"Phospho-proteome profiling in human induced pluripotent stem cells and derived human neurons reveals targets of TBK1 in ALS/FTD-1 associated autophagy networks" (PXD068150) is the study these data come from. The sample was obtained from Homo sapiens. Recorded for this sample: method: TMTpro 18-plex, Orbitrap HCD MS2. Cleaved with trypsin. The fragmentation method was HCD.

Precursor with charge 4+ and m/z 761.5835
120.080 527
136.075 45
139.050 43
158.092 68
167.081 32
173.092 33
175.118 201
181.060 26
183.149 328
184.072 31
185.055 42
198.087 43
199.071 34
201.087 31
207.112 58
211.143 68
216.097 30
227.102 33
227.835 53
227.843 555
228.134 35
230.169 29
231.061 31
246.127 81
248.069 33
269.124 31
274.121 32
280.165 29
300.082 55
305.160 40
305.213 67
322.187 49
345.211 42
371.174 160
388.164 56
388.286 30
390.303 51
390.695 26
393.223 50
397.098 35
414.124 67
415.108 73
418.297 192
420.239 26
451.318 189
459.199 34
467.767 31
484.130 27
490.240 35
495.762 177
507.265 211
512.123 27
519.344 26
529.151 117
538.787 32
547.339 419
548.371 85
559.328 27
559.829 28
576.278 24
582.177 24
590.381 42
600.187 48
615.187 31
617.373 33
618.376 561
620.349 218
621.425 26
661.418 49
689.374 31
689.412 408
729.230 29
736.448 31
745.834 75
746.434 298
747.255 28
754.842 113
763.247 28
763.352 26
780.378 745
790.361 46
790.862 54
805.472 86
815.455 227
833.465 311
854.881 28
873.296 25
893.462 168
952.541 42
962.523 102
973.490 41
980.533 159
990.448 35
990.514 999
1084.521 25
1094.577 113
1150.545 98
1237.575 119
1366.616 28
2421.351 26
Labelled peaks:
y1: 175.118
y2: 322.187
y3: 393.223
y4: 507.265
y5: 620.349
y6: 780.378
y6^2+: 390.695
y7: 893.462
y8: 990.514
y8^2+: 495.762
y9: 1150.545
y10: 1237.575
y11: 1366.616
b1: 418.297
b2: 547.339
b3: 618.376
b4: 689.412
b5: 746.434
b6: 833.465
b7: 980.533
b8: 1094.577
y1-NH3: 158.092
y2-NH3: 305.160
y4-NH3: 490.240
y6-NH3: 763.352
y8-NH3: 973.490
b6-H2O: 815.455
b7-H2O: 962.523
a1: 390.303
a2: 519.344
a3: 590.381
a4: 661.418
a6: 805.472
a7: 952.541
int EA-CO: 173.092
int PI-CO: 183.149
int AGS-H2O: 198.087
int EA: 201.087
int PI: 211.143
int AGS: 216.097
int LN: 228.134
int DD: 231.061
int IC(+57.02)-CO: 246.127
int SC(+57.02): 248.069
int IC(+57.02): 274.121
int C(+57.02)PI: 371.174
int C(+57.02)LN: 388.164
int C(+57.02)LNA: 459.199
immonium F: 120.080
intact tag: 305.213
Match: (+304.21)-LEAAGSFNS(+79.97)DDDAESC(+57.02)PIC(+57.02)LNAFR
Match confidence: almost certain, 99%
Formula: C118[13C]7H193N32[15N]2O48PS2 | Monoisotopic mass: 3042.3061 Da | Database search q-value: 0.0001 | Protein: PHD and RING finger domain-containing protein 1 (PHRF1, Q9P1Y6) | Residues: 93-116 | Organism: Homo sapiens